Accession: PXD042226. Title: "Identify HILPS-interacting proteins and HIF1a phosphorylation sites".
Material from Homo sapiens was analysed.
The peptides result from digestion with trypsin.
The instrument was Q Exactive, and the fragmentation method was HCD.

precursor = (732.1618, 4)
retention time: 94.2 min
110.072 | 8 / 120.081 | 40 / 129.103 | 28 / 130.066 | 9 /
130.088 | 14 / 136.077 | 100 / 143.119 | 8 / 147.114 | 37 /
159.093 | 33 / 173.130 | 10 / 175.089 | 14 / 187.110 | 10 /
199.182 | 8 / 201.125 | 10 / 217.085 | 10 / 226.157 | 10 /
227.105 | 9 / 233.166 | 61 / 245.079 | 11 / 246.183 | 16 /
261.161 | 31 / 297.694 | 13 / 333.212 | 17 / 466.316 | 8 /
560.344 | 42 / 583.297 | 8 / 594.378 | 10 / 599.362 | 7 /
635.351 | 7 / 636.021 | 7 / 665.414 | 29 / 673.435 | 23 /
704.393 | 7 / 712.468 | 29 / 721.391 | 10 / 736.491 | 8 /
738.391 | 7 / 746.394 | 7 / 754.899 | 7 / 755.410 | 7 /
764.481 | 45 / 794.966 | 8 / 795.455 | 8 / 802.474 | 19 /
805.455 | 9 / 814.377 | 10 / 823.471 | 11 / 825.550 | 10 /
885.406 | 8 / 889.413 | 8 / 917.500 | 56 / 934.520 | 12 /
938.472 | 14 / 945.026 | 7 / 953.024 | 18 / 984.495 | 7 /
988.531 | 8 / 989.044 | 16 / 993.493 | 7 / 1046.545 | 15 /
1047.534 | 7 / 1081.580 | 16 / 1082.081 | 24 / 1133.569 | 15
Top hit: RIPVQAVWAGW(ox)GHASENPKLPELLLK
Estimated probability: 30%
Could also be: RIPVQAVW(ox)AGWGHASENPKLPELLLK (confidence 5%); anything else (confidence 65%)
The doubt is over which residue is modified.
Precursor neutral mass: 2924.618 Da
Fragment assignments (first sequence):
110.072 | 8 "immonium H" / 120.081 | 40 "unknown" / 129.103 | 28 "y1-H2O" / 130.066 | 9 "unknown" /
130.088 | 14 "y1-NH3" / 136.077 | 100 "unknown" / 143.119 | 8 "unknown" / 147.114 | 37 "y1" /
159.093 | 33 "immonium W" / 173.130 | 10 "unknown" / 175.089 | 14 "unknown" / 187.110 | 10 "unknown" /
199.182 | 8 "unknown" / 201.125 | 10 "unknown" / 217.085 | 10 "unknown" / 226.157 | 10 "unknown" /
227.105 | 9 "unknown" / 233.166 | 61 "unknown" / 245.079 | 11 "unknown" / 246.183 | 16 "unknown" /
261.161 | 31 "unknown" / 297.694 | 13 "b5(2+)" / 333.212 | 17 "b6(2+)" / 466.316 | 8 "b4" /
560.344 | 42 "unknown" / 583.297 | 8 "unknown" / 594.378 | 10 "b5" / 599.362 | 7 "unknown" /
635.351 | 7 "unknown" / 636.021 | 7 "unknown" / 665.414 | 29 "b6" / 673.435 | 23 "unknown" /
704.393 | 7 "unknown" / 712.468 | 29 "y6" / 721.391 | 10 "y19(3+)" / 736.491 | 8 "a7" /
738.391 | 7 "unknown" / 746.394 | 7 "unknown" / 754.899 | 7 "unknown" / 755.410 | 7 "unknown" /
764.481 | 45 "b7" / 794.966 | 8 "y14(2+)" / 795.455 | 8 "unknown" / 802.474 | 19 "unknown" /
805.455 | 9 "unknown" / 814.377 | 10 "unknown" / 823.471 | 11 "y15(2+)" / 825.550 | 10 "y7" /
885.406 | 8 "unknown" / 889.413 | 8 "unknown" / 917.500 | 56 "unknown" / 934.520 | 12 "unknown" /
938.472 | 14 "b17(2+)" / 945.026 | 7 "unknown" / 953.024 | 18 "y17(2+)" / 984.495 | 7 "unknown" /
988.531 | 8 "y18(2+)" / 989.044 | 16 "unknown" / 993.493 | 7 "unknown" / 1046.545 | 15 "unknown" /
1047.534 | 7 "unknown" / 1081.580 | 16 "y19(2+)" / 1082.081 | 24 "y19(2+) iso1" / 1133.569 | 15 "unknown"